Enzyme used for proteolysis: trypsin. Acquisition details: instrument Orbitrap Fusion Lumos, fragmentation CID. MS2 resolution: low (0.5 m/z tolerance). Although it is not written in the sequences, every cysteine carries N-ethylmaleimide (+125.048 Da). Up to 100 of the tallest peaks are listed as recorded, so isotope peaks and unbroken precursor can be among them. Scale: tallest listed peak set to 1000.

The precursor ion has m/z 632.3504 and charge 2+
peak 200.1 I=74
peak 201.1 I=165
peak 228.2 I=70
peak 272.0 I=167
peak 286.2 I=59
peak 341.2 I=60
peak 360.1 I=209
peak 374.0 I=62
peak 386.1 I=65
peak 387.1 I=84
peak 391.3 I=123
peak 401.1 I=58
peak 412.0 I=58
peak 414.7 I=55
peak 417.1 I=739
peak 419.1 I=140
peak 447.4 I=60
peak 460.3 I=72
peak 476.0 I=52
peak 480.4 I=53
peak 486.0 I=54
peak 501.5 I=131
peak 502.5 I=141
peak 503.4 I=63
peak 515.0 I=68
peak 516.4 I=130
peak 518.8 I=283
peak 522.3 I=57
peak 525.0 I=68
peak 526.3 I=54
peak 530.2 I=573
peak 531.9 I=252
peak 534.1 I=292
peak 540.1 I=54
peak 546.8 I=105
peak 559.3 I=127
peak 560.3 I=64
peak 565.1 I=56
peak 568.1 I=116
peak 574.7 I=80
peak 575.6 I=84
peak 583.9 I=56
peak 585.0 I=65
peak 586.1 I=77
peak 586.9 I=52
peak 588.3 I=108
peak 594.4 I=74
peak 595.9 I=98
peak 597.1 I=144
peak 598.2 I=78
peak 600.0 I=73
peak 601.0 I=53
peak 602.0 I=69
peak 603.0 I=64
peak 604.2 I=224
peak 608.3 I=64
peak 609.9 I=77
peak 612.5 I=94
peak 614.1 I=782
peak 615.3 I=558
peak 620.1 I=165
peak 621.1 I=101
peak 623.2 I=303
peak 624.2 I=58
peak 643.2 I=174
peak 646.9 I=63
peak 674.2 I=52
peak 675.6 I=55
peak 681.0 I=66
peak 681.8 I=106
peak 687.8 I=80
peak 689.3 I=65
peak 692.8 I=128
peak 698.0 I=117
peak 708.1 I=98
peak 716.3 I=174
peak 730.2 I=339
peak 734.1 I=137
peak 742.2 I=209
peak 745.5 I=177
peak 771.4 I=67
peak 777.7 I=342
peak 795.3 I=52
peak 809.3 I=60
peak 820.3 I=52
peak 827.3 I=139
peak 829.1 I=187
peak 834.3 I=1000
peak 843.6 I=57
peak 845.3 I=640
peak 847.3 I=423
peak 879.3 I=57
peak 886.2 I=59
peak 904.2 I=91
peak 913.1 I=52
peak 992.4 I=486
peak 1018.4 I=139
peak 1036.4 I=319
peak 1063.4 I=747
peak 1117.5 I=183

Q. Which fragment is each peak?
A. 360.1 (y3 +NVK) | 417.1 (y4 +G) | 530.2 (y5 +L) | 643.2 (y6 +I) | 730.2 (y7 +S) | 845.3 (y8 +D) | 992.4 (y9 +F) | 1063.4 (y10 +A) | 201.1 (b2 +SL) | 272.0 (b3 +A) | 419.1 (b4 +F) | 534.1 (b5 +D) | 734.1 (b7 +SI) | 847.3 (b8 +L) | 1018.4 (b10 +GN) | 1117.5 (b11 +V) | 827.3 (y8-H2O) | 401.1 (b4-H2O) | 716.3 (b7-H2O) | 623.2 (p-H2O^2+)

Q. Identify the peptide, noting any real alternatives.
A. SLAFDSILGNVK
P(correct): 0.99

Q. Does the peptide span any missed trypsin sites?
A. Missed cleavages: none.

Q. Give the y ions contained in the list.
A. y3, y4, y5, y6, y7, y8, y9 and y10.

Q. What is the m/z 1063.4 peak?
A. m/z 1063.4 is labelled y10, which refers to the last 10 residues (AFDSILGNVK), charge 1+.

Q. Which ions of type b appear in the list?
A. b2, b3, b4, b5, b7, b8, b10 and b11.